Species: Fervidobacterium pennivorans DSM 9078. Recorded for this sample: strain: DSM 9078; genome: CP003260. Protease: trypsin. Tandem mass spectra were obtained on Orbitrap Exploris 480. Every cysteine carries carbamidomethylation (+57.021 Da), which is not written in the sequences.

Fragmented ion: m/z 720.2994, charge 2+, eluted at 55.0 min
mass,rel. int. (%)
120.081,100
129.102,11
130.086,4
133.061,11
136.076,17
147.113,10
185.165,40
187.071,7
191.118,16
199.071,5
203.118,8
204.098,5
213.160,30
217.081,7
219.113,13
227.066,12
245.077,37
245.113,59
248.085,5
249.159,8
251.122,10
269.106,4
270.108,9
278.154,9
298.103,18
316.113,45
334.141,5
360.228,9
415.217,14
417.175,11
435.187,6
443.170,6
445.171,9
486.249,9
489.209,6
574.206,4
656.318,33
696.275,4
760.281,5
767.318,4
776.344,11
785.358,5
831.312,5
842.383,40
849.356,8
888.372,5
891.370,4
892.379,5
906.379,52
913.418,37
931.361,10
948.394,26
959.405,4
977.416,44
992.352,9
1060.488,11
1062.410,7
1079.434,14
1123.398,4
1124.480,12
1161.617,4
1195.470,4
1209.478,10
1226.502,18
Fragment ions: 147.113: y1; 278.154: y2; 415.217: y3; 486.249: y4; 849.356: y7; 906.379: y8; 977.416: y9; 489.209: y9 2+; 1124.480: y10; 245.077: b2; 316.113: b3; 129.102: y1-H2O; 130.086: y1-NH3; 656.318: y6-CH4SO; 785.358: y7-CH4SO; 842.383: y8-CH4SO; 888.372: y8-H2O; 913.418: y9-CH4SO; 959.405: y9-H2O; 1060.488: y10-CH4SO; 227.066: b2-H2O; 298.103: b3-H2O; 445.171: b4-H2O; 217.081: a2; 187.071: internal DA; 191.118: internal AF-CO; 219.113: internal AF; 269.106: internal HM; 334.141: internal DAF; 443.170: internal SM(+15.99)AH; 120.081: Imm-F
ID: EDAFAGESM(+15.99)AHMK
Assignment confidence: very high
Mods: oxidation on M9 | Molecular formula: C59H90N16O22S2 | Monoisotopic mass: 1438.5857 Da | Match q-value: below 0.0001 | Source protein: Rubrerythrin (Ferpe_0520, H9UAW5) | Location: 10-22 | Species: Fervidobacterium pennivorans | Neutral mass: 1438.584 Da